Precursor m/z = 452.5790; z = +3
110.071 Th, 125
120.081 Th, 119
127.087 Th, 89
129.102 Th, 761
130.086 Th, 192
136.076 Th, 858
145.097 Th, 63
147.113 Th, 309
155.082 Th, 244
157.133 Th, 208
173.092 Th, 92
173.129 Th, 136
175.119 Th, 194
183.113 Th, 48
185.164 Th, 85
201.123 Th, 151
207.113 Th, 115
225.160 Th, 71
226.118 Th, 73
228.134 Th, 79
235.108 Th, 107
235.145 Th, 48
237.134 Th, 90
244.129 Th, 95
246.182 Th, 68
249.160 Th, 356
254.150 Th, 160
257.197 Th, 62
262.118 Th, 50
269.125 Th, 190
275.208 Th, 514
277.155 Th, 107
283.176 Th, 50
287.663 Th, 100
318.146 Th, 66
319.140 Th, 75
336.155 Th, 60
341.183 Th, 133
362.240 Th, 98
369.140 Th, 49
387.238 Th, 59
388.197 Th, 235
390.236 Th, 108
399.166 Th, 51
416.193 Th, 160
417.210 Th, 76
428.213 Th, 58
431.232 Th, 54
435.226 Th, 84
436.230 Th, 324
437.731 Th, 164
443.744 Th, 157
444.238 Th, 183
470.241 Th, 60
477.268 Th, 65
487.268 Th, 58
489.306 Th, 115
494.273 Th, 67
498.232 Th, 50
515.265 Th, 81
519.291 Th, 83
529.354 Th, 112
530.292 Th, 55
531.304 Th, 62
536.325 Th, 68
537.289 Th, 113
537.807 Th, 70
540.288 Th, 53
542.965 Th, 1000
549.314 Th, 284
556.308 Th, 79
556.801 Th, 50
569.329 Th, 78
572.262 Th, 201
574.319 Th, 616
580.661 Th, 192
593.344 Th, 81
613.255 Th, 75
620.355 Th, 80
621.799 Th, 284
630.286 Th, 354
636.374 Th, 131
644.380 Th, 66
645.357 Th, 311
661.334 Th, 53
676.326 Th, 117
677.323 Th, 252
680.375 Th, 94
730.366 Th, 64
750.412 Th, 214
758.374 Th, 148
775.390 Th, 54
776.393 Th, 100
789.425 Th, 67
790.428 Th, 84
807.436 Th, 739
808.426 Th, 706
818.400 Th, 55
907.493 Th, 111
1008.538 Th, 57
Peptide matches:
1) LYATVYAPDKSK (98%)
Chemical formula: C63H98N14O19; Calculated monoisotopic mass: 1354.7133 Da; Precursor mass error: +1.4 ppm; Share of listed intensity explained: 33%; Measured neutral mass: 1354.715 Da; Order taken from the database: L1-Y2, K10-S11
Fragment ions:
147.113 → y1
362.240 → y3
477.268 → y4
574.319 → y5
287.663 → y5++
645.357 → y6
808.426 → y7
907.493 → y8
1008.538 → y9
540.288 → y10++
277.155 → b2
129.102 → y1-H2O
130.086 → y1-NH3
556.308 → y5-H2O
431.232 → b4-H2O
530.292 → b5-H2O
249.160 → a2
318.146 → int. YAT-H2O
336.155 → int. YAT
341.183 → int. PDK
428.213 → int. PDKS
435.226 → int. YATV
136.076 → imm(Y)

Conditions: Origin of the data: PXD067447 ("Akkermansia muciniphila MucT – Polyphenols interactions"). This one is from Akkermansia muciniphila ATCC BAA-835. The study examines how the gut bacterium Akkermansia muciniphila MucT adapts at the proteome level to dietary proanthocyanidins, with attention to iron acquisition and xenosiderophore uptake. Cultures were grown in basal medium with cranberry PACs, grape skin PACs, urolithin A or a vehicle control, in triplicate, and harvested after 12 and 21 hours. Digested with trypsin. MS/MS on Orbitrap Exploris 480, fragmentation by HCD.